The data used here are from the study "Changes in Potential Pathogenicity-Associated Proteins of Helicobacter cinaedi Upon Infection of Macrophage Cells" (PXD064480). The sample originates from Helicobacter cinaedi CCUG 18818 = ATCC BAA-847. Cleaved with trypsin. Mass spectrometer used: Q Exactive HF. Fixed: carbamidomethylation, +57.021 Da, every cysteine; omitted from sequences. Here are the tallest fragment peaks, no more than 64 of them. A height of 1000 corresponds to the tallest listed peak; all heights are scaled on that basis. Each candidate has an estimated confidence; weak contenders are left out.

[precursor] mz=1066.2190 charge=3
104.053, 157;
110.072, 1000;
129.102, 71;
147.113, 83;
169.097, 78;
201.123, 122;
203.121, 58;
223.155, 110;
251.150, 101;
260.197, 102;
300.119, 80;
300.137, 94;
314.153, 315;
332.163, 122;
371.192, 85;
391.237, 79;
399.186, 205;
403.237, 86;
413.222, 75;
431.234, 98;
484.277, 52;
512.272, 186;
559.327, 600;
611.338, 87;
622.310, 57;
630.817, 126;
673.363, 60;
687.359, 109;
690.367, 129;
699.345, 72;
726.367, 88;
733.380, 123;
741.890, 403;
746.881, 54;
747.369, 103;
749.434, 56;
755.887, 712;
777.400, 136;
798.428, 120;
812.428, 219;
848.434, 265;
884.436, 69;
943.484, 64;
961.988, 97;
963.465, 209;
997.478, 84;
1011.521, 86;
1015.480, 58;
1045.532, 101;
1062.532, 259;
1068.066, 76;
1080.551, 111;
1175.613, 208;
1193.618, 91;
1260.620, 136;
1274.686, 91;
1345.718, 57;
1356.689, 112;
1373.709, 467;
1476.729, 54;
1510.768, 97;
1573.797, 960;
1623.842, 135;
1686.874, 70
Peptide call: ISMVNSDKGITNLHIPSDVIVDASMPAMLK
Probability: 99%
Next best: none close
Formula: C138H234N36O44S3; Theoretical neutral mass: 3195.6342 Da; Precursor mass error: +0.3 ppm; Matched intensity: 84%; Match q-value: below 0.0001; Order taken from the database: I1-S2, N5-I10, T11-N12, P16-D18, P26-A27
Explained peaks:
- imm M, 104.053
- imm H, 110.072
- y1-H2O, 129.102
- y1, 147.113
- int. PA, 169.097
- b2, 201.123
- int. LH-CO, 223.155
- int. LH, 251.150
- y2, 260.197
- int. PSD, 300.119
- int. MPA, 300.137
- b3-H2O, 314.153
- b3, 332.163
- y3, 391.237
- int. PSDV, 399.186
- a4, 403.237
- b4-H2O, 413.222
- b4, 431.234
- int. PSDVI, 512.272
- y5, 559.327
- int. PSDVIV, 611.338
- b12^2, 630.817
- b13^2, 687.359
- y6, 690.367
- b14-H2O^2, 746.881
- b14-NH3^2, 747.369
- b14^2, 755.887
- y7, 777.400
- b15^2, 812.428
- y8, 848.434
- b18^2, 961.988
- y9, 963.465
- b19^2, 1011.521
- b10, 1045.532
- y10, 1062.532
- b20^2, 1068.066
- y11, 1175.613
- b12, 1260.620
- y12, 1274.686
- a13, 1345.718
- b13-NH3, 1356.689
- b13, 1373.709
- b14, 1510.768
- y15, 1573.797
- b15, 1623.842
- y16, 1686.874